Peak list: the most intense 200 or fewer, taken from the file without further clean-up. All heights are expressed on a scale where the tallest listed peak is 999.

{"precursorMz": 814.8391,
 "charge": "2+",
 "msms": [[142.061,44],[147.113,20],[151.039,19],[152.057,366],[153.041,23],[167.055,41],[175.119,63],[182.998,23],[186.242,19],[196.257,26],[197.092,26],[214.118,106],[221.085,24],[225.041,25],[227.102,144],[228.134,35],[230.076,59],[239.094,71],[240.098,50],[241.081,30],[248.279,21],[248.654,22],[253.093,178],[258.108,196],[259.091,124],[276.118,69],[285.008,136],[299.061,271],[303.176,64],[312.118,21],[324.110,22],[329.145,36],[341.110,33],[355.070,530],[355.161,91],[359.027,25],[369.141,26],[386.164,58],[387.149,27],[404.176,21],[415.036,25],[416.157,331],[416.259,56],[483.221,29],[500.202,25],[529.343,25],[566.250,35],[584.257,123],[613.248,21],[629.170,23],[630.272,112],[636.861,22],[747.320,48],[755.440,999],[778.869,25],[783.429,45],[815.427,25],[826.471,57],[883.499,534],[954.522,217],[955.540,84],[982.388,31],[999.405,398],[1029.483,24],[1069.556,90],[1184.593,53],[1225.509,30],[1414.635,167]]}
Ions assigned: 253.093 [b2], 258.108 [y2-H2O], 259.091 [y2-NH3], 276.118 [y2], 355.161 [int. PEQ], 386.164 [y3-H2O], 387.149 [y3-NH3], 404.176 [y3], 416.157 [b3], 483.221 [int. PEQQ], 500.202 [b8(2+)], 584.257 [int. PEELD], 613.248 [b10(2+)], 630.272 [y5], 999.405 [b8], 1225.509 [b10]
Possible identities:
1. DHYPEELDPEQQE | 0.90
Formula: C69H97N17O29
Calculated mass: 1627.6638 Da
Observed mass: 1627.664 Da

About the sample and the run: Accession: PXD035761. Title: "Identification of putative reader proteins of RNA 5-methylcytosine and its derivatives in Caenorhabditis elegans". The biological material was derived from Caenorhabditis elegans. Sample details: material: whole worm lysate, RNA bait pulldown; time: gravid adult; medium: NGM plates with E. coli HB101. The protease used was trypsin. The instrument in this experiment was Q Exactive. Note that fragments of known charge are reported as if singly charged.